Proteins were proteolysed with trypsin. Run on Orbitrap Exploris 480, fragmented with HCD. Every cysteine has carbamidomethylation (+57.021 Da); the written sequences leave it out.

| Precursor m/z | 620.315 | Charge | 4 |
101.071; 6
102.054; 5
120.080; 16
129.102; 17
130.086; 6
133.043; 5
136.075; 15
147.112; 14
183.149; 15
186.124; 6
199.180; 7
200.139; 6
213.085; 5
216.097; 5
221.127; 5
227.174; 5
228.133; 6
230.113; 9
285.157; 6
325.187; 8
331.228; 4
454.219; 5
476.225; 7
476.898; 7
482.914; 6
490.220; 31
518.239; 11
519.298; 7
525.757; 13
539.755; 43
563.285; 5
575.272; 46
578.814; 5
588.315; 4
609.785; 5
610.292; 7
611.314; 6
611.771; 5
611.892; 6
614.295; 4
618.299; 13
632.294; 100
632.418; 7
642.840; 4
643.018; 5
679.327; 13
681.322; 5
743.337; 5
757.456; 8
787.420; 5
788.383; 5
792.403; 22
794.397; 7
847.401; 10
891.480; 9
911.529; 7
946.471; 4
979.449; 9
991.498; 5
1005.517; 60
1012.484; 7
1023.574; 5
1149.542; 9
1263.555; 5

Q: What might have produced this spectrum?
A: DLHSGHFGGAVANPINVLCGMIAK (99%)

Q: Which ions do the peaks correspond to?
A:
632.29: b13++
1005.52: y9
575.27: b12++
539.76: b11++
490.22: b10++
792.40: y7
129.10: y1-H2O
120.08: F immonium
147.11: y1
679.33: y6
1149.54: b12
891.48: y8
979.45: b10
325.19: internal-NPI
794.40: b16++
519.30: y5
200.14: y2-H2O
228.13: internal-IN
130.09: y1-NH3
285.16: internal-VAN
133.04: C(cam) immonium
454.22: b14+++
563.29: y22++++
331.23: y3